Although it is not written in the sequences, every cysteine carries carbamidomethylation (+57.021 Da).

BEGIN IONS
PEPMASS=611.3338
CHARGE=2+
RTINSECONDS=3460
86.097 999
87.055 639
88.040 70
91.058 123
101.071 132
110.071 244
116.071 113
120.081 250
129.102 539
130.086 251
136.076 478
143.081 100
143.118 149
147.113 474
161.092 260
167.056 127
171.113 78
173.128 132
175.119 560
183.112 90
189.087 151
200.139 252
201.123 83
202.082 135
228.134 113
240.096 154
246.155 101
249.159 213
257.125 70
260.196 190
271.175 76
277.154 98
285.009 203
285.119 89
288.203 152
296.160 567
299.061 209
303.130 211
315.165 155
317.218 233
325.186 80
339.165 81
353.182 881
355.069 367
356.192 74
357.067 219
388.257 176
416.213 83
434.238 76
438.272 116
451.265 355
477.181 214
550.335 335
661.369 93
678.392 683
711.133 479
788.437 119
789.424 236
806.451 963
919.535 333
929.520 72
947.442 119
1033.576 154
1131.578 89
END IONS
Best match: TSNLQQVYIR, probability 0.99
Molecular formula: C53H88N16O17 | Calculated mass: 1220.6513 Da | Matched intensity: 52% | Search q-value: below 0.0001 | Protein match: Small nuclear ribonucleoprotein Sm D3 (Q4JHT3) | Position in protein: 55-64 | Protein's organism: Schistosoma mansoni | Neutral mass: 1220.653 Da | Stretches of unproven order: T1-S2
Interpreted peaks: [(86.097, "imm L/I"), (806.451, "y6"), (678.392, "y5"), (87.055, "imm N"), (175.119, "y1"), (136.076, "imm Y"), (451.265, "y3"), (550.335, "y4"), (919.535, "y7"), (161.092, "a2"), (200.139, "internal NL-CO"), (789.424, "y6-NH3"), (249.159, "internal YI-CO"), (303.130, "b3"), (315.165, "internal SNL"), (1033.576, "y8"), (288.203, "y2"), (189.087, "b2"), (202.082, "internal SN"), (101.071, "imm Q"), (228.134, "internal NL"), (277.154, "internal YI"), (661.369, "y5-NH3"), (285.119, "b3-H2O"), (416.213, "b4"), (271.175, "y2-NH3"), (434.238, "y3-NH3"), (356.192, "internal NLQ"), (257.125, "internal QQ")]

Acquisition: Organism of origin: Schistosoma mansoni. Conditions of this sample: material: male head; time: adult, 45 days after mouse infection; sex: male. Enzymatic digestion was performed using trypsin.